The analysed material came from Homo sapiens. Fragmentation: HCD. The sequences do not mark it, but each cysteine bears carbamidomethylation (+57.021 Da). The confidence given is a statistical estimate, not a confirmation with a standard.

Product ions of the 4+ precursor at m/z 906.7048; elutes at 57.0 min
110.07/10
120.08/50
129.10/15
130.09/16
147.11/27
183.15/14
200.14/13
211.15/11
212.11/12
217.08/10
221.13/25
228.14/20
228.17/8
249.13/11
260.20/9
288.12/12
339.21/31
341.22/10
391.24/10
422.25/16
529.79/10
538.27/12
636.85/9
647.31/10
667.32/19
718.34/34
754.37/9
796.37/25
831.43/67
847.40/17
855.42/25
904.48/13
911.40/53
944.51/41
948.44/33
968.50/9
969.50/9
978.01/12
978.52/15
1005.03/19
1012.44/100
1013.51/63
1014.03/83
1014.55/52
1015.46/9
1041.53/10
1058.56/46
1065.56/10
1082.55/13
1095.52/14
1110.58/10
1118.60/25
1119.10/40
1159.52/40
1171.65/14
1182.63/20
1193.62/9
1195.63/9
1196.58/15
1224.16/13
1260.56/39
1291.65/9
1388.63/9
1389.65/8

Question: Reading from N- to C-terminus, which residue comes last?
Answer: Lysine, i.e. K.

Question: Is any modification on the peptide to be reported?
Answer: Yes. Reportable: oxidation on M29.

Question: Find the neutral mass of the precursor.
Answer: Evaluating 4 × (m/z − 1.00728) gives 3622.790 Da.

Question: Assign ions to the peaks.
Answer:
| m/z | ion |
|---|---|
| 110.07 | imm(H) |
| 120.08 | imm(F) |
| 129.10 | y1-H2O+ |
| 130.09 | y1-NH3+ |
| 147.11 | y1+ |
| 183.15 | int PL-CO |
| 200.14 | int LN-CO |
| 211.15 | int PL |
| 217.08 | int SE |
| 221.13 | int TF-CO |
| 228.14 | int LN |
| 249.13 | int TF |
| 260.20 | y2+ |
| 288.12 | int SEA |
| 339.21 | int PLQ |
| 341.22 | int LLN |
| 391.24 | y3+ |
| 529.79 | b10++ |
| 538.27 | y4+ |
| 636.85 | b12++ |
| 647.31 | b6+ |
| 667.32 | y5+ |
| 718.34 | b7+ |
| 796.37 | y6+ |
| 831.43 | b8+ |
| 847.40 | y7-CH4SO+ |
| 904.48 | b17++ |
| 911.40 | y7+ |
| 944.51 | b9+ |
| 948.44 | y8-CH4SO+ |
| 969.50 | y25+++ |
| 978.01 | b18++ |
| 978.52 | b18++ M+1 |
| 1005.03 | b19-NH3++ |
| 1012.44 | y8+ |
| 1041.53 | b10-NH3+ |
| 1058.56 | b10+ |
| 1095.52 | y9-CH4SO+ |
| 1118.60 | b21++ |
| 1119.10 | b21++ M+1 |
| 1159.52 | y9+ |
| 1171.65 | b11+ |
| 1182.63 | b22++ |
| 1224.16 | b23-H2O++ |
| 1260.56 | y10+ |
| 1388.63 | y11+ |

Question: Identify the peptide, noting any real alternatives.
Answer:
- KSSQSEALLNITNNGIHFAPLQTFTDEEM[Oxidation]MIK [0.85]
- KSSQSEALLNITNNGIHFAPLQTFTDEEMM[Oxidation]IK [0.15]

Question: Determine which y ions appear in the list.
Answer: y1, y2, y3, y4, y5, y6, y7, y8, y9, y10, y11 and y25.